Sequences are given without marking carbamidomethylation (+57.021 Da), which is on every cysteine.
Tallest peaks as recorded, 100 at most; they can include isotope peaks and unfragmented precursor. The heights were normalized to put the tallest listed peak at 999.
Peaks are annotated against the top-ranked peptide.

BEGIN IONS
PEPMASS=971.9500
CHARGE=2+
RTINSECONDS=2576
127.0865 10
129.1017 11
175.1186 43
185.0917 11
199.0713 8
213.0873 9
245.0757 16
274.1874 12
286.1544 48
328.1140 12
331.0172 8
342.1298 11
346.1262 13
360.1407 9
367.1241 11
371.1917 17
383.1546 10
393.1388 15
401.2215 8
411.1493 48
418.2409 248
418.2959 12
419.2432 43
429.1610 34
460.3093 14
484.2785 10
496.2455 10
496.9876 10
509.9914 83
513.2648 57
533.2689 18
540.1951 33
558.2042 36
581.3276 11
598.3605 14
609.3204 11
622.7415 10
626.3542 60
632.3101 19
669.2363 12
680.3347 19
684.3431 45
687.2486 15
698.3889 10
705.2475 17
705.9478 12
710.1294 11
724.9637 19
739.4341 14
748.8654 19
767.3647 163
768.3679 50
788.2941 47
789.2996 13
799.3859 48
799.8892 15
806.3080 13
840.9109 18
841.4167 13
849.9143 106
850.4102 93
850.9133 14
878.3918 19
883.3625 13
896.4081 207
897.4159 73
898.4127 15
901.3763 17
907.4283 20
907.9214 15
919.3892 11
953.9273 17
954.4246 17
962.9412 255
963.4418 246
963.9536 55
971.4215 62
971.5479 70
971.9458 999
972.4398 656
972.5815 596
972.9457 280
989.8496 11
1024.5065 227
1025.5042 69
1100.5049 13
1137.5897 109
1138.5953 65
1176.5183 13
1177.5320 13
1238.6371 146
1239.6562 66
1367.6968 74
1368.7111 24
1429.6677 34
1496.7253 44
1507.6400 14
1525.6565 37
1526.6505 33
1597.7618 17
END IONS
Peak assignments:
175.1186	y1 +R
274.1874	y2 +V
418.2409	y4 +GS
533.2689	y5 +D
680.3347	y6 +F
767.3647	y7 +S
896.4081	y8 +E
1024.5065	y9 +K
1137.5897	y10 +L
1238.6371	y11 +T
1367.6968	y12 +E
684.3431	y12^2
1496.7253	y13 +E
748.8654	y13^2
1597.7618	y14 +T
799.3859	y14^2
849.9143	y15^2 +T
907.4283	y16^2 +D
245.0757	b2 +ED
346.1262	b3 +T
806.3080	b7
919.3892	b8 +L
1176.5183	b10 +KE
1525.6565	b13 +SFD
878.3918	y8-H2O
840.9109	y15-H2O^2
328.1140	b3-H2O
429.1610	b4-H2O
558.2042	b5-H2O
687.2486	b6-H2O
788.2941	b7-H2O
901.3763	b8-H2O
1507.6400	b13-H2O
962.9412	precursor-H2O^2
971.9458	precursor^2
342.1298	internal-TEE-H2O
360.1407	internal-TEE
419.2432	y4 iso1
768.3679	y7 iso1
789.2996	b7-H2O iso1
799.8892	y14^2 iso1
841.4167	y15-H2O^2 iso1
850.4102	y15^2 iso1
850.9133	y15^2 iso2
897.4159	y8 iso1
898.4127	y8 iso2
963.4418	precursor-H2O^2 iso1
972.4398	precursor^2 iso1
972.9457	precursor^2 iso2
1025.5042	y9 iso1
1138.5953	y10 iso1
1177.5320	b10 iso1
1368.7111	y12 iso1
1526.6505	b13 iso1
Shortlist:
1) EDTTEETLKESFDGSVR, 0.99
Chemical formula: C80H127N21O35
Bonds covered: 15 of 16
From protein: Nucleolin (NCL, P19338)
Location: 581-597
Species: Homo sapiens

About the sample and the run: Species: Homo sapiens. Spectra were acquired by HCD fragmentation.